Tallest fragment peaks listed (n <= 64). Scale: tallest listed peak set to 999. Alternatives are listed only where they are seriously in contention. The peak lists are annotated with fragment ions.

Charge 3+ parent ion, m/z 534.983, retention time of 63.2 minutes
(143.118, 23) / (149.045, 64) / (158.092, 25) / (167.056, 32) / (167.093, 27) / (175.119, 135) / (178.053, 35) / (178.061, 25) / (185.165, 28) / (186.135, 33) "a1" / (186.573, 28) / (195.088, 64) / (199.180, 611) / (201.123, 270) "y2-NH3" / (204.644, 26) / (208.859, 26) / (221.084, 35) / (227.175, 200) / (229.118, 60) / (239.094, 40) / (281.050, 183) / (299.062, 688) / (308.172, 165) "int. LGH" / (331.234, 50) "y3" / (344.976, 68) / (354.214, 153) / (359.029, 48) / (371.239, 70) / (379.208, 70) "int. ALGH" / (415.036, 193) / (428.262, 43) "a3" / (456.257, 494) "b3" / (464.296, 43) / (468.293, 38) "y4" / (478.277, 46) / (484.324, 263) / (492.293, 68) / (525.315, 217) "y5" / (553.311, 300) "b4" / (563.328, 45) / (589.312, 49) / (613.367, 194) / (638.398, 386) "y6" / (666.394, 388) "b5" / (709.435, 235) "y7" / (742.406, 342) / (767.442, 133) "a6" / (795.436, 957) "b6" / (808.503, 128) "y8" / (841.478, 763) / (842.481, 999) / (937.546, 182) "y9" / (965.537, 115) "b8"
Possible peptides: {"[Carbamidomethyl]-RIEPLEVALGHLAK": "70%"}
Precursor neutral mass: 1601.927 Da

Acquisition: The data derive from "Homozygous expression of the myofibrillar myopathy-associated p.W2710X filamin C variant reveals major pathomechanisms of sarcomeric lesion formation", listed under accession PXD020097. Sample origin: Mus musculus. Conditions of this sample: material: soleus muscle fiber sarcoplasm, laser-microdissected; extract: tryptic digest. The protease used was trypsin. Acquired on Q Exactive.